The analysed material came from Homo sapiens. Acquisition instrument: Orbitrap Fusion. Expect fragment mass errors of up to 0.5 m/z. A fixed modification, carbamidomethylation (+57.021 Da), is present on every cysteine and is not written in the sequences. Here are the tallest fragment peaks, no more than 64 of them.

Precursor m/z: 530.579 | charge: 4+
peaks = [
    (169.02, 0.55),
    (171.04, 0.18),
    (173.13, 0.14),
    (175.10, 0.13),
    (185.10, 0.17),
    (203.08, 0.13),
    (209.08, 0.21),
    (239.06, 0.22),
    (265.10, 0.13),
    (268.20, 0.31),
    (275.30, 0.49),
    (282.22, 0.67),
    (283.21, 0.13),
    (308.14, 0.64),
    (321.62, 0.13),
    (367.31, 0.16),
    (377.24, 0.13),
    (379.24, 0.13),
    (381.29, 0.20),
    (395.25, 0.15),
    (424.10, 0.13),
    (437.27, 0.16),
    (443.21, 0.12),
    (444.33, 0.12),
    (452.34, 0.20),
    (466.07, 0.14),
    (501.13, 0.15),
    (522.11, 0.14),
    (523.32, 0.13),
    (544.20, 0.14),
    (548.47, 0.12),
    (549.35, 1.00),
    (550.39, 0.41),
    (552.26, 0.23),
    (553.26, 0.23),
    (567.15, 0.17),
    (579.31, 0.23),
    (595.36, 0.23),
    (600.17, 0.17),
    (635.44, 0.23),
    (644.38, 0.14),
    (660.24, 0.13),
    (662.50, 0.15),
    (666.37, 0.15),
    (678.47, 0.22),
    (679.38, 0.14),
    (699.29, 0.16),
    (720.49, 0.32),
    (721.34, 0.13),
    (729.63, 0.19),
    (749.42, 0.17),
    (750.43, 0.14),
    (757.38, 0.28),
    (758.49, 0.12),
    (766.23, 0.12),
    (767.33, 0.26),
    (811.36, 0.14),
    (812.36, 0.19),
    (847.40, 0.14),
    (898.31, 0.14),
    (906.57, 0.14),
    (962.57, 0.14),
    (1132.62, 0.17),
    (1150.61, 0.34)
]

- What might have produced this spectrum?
  #1 VAHPIR(+10)PK(+8)PPSATSIPAILK(+8), 0.99

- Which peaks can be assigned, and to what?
  171.04	b2
203.08	b4++
268.20	y2
275.30	y5++
308.14	b3
377.24	a4
381.29	y3
452.34	y4
549.35	y5
550.39	y5 isotope
600.17	b11++
635.44	b12++
662.50	y6
666.37	b6-H2O
720.49	b14-H2O++
729.63	b14++
749.42	y7
906.57	y17++

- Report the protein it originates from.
  Pre-mRNA-processing factor 19 (PRPF19, Q9UMS4), residues 57 to 76.

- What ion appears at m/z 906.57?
  The identity of the m/z 906.57 peak is y17++: the last 17 residues (PIRPKPPSATSIPAILK), charge 2+.